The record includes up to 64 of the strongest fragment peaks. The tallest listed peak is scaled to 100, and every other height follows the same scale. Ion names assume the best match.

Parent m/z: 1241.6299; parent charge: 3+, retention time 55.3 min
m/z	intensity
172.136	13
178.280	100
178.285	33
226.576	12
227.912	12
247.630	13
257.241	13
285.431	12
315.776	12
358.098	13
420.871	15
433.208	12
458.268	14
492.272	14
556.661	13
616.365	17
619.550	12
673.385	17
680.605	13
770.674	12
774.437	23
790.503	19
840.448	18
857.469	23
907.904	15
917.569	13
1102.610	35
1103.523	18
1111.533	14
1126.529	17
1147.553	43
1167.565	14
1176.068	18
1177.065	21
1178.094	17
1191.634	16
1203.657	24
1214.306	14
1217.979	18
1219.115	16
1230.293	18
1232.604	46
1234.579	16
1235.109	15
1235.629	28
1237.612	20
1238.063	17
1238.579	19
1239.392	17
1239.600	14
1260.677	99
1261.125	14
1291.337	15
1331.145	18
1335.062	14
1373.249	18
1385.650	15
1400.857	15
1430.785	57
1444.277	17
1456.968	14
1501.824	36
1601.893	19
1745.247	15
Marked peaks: 433.208 -> int. DAFV; 616.365 -> y6; 673.385 -> y7; 774.437 -> y8; 840.448 -> b8-NH3; 857.469 -> b8; 1102.610 -> y12; 1111.533 -> b20^2+; 1203.657 -> y13; 1235.629 -> prec-H2O^3+; 1260.677 -> y14; 1331.145 -> b26-NH3^2+; 1430.785 -> y16; 1501.824 -> y17
Interpretation: QTTGKEIVEQFGDDQLDAFVAGIGTGGTITGAGEVLK
How sure: 90%
Mods: none | Chemical formula: C162H260N42O58 | Calculated mass: 3721.8687 Da | Mass error: -0.2 ppm | Bond coverage: 9 of 36 | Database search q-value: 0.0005 | Protein match: Cysteine synthase (cysK, P37887) | Residues: 156-192 | Observed mass: 3721.868 Da | Stretches of unproven order: Q1-V8, E9-V20, G22-I23, G26-I29, A32-K37

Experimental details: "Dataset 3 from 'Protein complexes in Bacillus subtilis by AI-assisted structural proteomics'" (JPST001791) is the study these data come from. Species sampled: Bacillus subtilis subsp. subtilis str. 168. Experimental condition: strain: 168; material: cells, soluble proteome; treatment: in-cell crosslinking with DSSO; extract: crosslinked peptides enriched by cation exchange and size exclusion chromatography. Peptides were produced with trypsin as the protease. Spectra from Orbitrap Fusion Lumos.